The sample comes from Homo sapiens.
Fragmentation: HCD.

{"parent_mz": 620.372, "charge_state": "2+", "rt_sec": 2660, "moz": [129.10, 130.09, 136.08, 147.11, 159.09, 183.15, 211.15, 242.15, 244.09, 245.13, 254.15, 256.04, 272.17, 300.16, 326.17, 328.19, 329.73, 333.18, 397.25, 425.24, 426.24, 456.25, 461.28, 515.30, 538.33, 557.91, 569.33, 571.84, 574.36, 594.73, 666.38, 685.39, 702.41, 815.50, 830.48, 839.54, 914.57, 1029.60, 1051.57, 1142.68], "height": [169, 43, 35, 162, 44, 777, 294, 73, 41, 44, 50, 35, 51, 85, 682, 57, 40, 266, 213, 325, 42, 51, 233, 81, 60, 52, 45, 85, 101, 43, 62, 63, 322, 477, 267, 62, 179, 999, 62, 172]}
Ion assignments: 147.11: y1, 333.18: y3, 461.28: y4, 574.36: y5, 702.41: y6, 815.50: y7, 914.57: y8, 1029.60: y9, 515.30: y9^2, 1142.68: y10, 571.84: y10^2, 211.15: b2, 326.17: b3, 425.24: b4, 538.33: b5, 666.38: b6, 129.10: y1-18, 130.09: y1-17, 685.39: y6-17, 183.15: a2, 397.25: a4, 242.15: LQ internal, 328.19: LDV internal, 456.25: DVLQ internal
Best hit: PLDVLQIKGEK
Est. probability: 99%
PTMs: none
Molecular formula: C56H98N14O17
Theoretical neutral mass: 1238.7234 Da
Matched intensity: 86%
Backbone bonds with an ion: 9 of 10
Protein: Acylglycerol kinase, mitochondrial (AGK, Q53H12)
Taxon: Homo sapiens
Order not shown by the fragments: G9-E10